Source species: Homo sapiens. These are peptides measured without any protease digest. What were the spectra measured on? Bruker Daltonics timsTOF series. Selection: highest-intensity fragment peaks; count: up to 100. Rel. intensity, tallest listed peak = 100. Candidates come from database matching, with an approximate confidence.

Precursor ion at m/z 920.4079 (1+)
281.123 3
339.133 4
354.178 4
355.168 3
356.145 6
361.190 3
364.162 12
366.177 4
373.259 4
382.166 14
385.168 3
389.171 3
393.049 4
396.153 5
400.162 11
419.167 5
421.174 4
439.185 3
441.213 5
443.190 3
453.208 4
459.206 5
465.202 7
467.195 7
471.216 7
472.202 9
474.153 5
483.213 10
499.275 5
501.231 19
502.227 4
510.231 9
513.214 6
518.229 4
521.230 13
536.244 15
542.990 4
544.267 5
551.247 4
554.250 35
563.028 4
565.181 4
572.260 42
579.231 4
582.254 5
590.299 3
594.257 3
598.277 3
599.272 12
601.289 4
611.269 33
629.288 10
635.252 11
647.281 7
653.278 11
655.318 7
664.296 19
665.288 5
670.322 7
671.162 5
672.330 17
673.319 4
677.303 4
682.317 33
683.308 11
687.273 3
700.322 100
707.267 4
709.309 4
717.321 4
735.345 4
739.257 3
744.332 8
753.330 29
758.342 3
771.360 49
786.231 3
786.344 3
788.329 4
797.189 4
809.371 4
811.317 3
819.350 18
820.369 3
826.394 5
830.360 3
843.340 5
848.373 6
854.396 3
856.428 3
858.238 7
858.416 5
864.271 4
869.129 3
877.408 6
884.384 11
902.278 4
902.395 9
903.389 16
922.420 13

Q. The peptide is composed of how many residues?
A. The peptide has 10 residues.

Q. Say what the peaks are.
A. 521.230 = y6 | 819.350 = y9 | 501.231 = b5 | 572.260 = b6 | 629.288 = b7 | 700.322 = b8 | 771.360 = b9 | 483.213 = b5-H2O | 554.250 = b6-H2O | 611.269 = b7-H2O | 682.317 = b8-H2O | 683.308 = b8-NH3 | 753.330 = b9-H2O | 544.267 = a6 | 601.289 = a7 | 672.330 = a8 | 902.395 = prec-H2O | 903.389 = prec-NH3 | 471.216 = internal-PNSTA | 502.227 = b5 M+1

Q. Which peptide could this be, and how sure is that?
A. TPNSTAGAAM
Confidence: 99%

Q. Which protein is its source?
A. CUGBP Elav-like family member 2 (CELF2, O95319), residues 323 to 332.